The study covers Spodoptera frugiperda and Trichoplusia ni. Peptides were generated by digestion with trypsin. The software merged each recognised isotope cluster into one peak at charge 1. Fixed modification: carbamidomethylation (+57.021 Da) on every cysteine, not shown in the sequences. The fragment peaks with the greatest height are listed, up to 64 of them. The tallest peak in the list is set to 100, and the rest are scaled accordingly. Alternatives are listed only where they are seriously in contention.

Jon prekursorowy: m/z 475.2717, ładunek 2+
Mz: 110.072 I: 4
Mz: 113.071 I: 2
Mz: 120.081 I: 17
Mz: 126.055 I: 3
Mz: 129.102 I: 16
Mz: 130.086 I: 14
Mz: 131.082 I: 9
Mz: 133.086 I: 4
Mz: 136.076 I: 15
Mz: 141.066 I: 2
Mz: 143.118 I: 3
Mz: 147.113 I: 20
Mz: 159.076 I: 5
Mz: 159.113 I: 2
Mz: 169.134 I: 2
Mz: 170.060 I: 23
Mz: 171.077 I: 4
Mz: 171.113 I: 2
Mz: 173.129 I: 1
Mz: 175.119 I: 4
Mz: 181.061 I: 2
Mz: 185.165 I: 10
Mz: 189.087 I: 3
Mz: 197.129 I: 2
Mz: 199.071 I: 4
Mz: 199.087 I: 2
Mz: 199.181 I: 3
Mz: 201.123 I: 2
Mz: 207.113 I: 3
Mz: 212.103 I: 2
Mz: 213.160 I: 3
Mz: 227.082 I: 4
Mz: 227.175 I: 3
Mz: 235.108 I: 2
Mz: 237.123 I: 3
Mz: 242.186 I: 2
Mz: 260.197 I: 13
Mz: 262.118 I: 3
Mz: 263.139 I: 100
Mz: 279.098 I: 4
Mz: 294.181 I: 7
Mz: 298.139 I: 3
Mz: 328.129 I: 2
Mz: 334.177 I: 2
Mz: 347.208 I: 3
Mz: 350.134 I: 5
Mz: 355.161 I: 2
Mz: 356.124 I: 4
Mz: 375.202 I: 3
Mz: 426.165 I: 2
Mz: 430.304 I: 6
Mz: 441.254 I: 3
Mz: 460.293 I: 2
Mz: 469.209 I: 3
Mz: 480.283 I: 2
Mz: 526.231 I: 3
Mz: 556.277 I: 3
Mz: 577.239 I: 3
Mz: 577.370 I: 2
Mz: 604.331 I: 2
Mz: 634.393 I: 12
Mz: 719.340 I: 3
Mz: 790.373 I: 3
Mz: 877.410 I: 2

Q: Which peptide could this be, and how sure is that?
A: {"ESVGFGILK": "99%"}

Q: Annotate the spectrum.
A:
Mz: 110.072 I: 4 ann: n/a
Mz: 113.071 I: 2 ann: n/a
Mz: 120.081 I: 17 ann: F immonium
Mz: 126.055 I: 3 ann: n/a
Mz: 129.102 I: 16 ann: y1-H2O
Mz: 130.086 I: 14 ann: y1-NH3
Mz: 131.082 I: 9 ann: n/a
Mz: 133.086 I: 4 ann: n/a
Mz: 136.076 I: 15 ann: n/a
Mz: 141.066 I: 2 ann: n/a
Mz: 143.118 I: 3 ann: n/a
Mz: 147.113 I: 20 ann: y1
Mz: 159.076 I: 5 ann: n/a
Mz: 159.113 I: 2 ann: n/a
Mz: 169.134 I: 2 ann: n/a
Mz: 170.060 I: 23 ann: n/a
Mz: 171.077 I: 4 ann: n/a
Mz: 171.113 I: 2 ann: n/a
Mz: 173.129 I: 1 ann: n/a
Mz: 175.119 I: 4 ann: n/a
Mz: 181.061 I: 2 ann: n/a
Mz: 185.165 I: 10 ann: n/a
Mz: 189.087 I: 3 ann: a2
Mz: 197.129 I: 2 ann: n/a
Mz: 199.071 I: 4 ann: b2-H2O
Mz: 199.087 I: 2 ann: n/a
Mz: 199.181 I: 3 ann: n/a
Mz: 201.123 I: 2 ann: n/a
Mz: 207.113 I: 3 ann: n/a
Mz: 212.103 I: 2 ann: n/a
Mz: 213.160 I: 3 ann: n/a
Mz: 227.082 I: 4 ann: n/a
Mz: 227.175 I: 3 ann: n/a
Mz: 235.108 I: 2 ann: n/a
Mz: 237.123 I: 3 ann: n/a
Mz: 242.186 I: 2 ann: y2-H2O
Mz: 260.197 I: 13 ann: y2
Mz: 262.118 I: 3 ann: int GFG
Mz: 263.139 I: 100 ann: n/a
Mz: 279.098 I: 4 ann: n/a
Mz: 294.181 I: 7 ann: n/a
Mz: 298.139 I: 3 ann: b3-H2O
Mz: 328.129 I: 2 ann: n/a
Mz: 334.177 I: 2 ann: n/a
Mz: 347.208 I: 3 ann: n/a
Mz: 350.134 I: 5 ann: n/a
Mz: 355.161 I: 2 ann: b4-H2O
Mz: 356.124 I: 4 ann: n/a
Mz: 375.202 I: 3 ann: int GFGI
Mz: 426.165 I: 2 ann: n/a
Mz: 430.304 I: 6 ann: y4
Mz: 441.254 I: 3 ann: n/a
Mz: 460.293 I: 2 ann: n/a
Mz: 469.209 I: 3 ann: n/a
Mz: 480.283 I: 2 ann: n/a
Mz: 526.231 I: 3 ann: n/a
Mz: 556.277 I: 3 ann: n/a
Mz: 577.239 I: 3 ann: n/a
Mz: 577.370 I: 2 ann: y5
Mz: 604.331 I: 2 ann: n/a
Mz: 634.393 I: 12 ann: y6
Mz: 719.340 I: 3 ann: n/a
Mz: 790.373 I: 3 ann: n/a
Mz: 877.410 I: 2 ann: n/a

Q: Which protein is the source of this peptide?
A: Ragulator complex protein LAMTOR2 homolog (LOC118264524, A0A2H1W0L2, Spodoptera frugiperda), residues 97 to 105.

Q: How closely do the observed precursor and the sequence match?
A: The m/z calculates to 475.2713, so the error is +0.9 ppm.